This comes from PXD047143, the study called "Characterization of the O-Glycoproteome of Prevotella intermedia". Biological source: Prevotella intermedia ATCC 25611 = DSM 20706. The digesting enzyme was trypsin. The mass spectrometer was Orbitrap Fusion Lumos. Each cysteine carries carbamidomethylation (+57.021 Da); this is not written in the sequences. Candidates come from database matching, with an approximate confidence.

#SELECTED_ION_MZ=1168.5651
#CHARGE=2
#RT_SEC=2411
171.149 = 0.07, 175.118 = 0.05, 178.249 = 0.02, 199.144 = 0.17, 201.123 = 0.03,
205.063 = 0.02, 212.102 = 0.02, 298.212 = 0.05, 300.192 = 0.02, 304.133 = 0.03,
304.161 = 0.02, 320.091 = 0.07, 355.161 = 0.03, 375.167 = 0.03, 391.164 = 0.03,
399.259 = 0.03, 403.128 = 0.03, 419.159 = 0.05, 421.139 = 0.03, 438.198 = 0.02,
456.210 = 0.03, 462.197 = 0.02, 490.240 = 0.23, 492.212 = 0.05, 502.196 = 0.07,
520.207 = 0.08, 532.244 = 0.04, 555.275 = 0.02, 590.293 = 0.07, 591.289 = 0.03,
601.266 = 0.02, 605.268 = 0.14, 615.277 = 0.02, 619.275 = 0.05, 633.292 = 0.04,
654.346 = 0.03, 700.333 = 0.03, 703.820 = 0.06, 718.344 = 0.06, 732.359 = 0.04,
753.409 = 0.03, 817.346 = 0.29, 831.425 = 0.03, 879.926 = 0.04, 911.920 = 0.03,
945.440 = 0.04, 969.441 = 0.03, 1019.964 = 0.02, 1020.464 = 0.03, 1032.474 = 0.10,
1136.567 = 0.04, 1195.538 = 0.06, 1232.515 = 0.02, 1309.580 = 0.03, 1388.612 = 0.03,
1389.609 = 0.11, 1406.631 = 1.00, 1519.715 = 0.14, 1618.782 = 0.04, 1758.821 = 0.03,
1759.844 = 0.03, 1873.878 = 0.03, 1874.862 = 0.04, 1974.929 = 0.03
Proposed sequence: VVVTN[Deamidated]GM[Oxidation]VIPNYSKPDDWER
Confidence in the match: 99%
Calculated mass: 2335.1154 Da; Mass error: +0.1 ppm; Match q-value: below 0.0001; Protein: Urocanate hydratase (hutU, A0A2A6EE48); Position in protein: 176-195; Protein's organism: Prevotella intermedia; Neutral mass: 2335.116 Da; Order not fixed by the main ion series: G6-M7, P15-D16
Annotated peaks: 171.15 (a2); 175.12 (y1); 199.14 (b2); 201.12 (internal VT); 205.06 (internal GM[Oxidation]); 212.10 (internal PN); 298.21 (b3); 300.19 (internal VVT); 304.13 (internal GM[Oxidation]V); 304.16 (y2); 320.09 (internal N[Deamidated]GM[Oxidation]); 375.17 (internal PNY); 399.26 (b4); 419.16 (internal N[Deamidated]GM[Oxidation]V); 421.14 (internal TN[Deamidated]GM[Oxidation]); 456.21 (internal KPDD); 462.20 (internal PNYS); 490.24 (y3); 590.29 (internal PNYSK); 605.27 (y4); 654.35 (b7-CH4SO); 700.33 (b7-H2O); 703.82 (y11^2+); 718.34 (b7); 753.41 (b8-CH4SO); 817.35 (y6); 879.93 (y15-CH4SO^2+); 911.92 (y15^2+); 945.44 (y7); 969.44 (y16^2+); 1019.96 (y17^2+); 1020.46 (y17^2+ iso1); 1032.47 (y8); 1136.57 (prec-CH4SO^2+); 1195.54 (y9); 1309.58 (y10); 1388.61 (y11-H2O); 1389.61 (y11-NH3); 1406.63 (y11); 1519.72 (y12); 1618.78 (y13); 1873.88 (y16-CH4SO); 1974.93 (y17-CH4SO)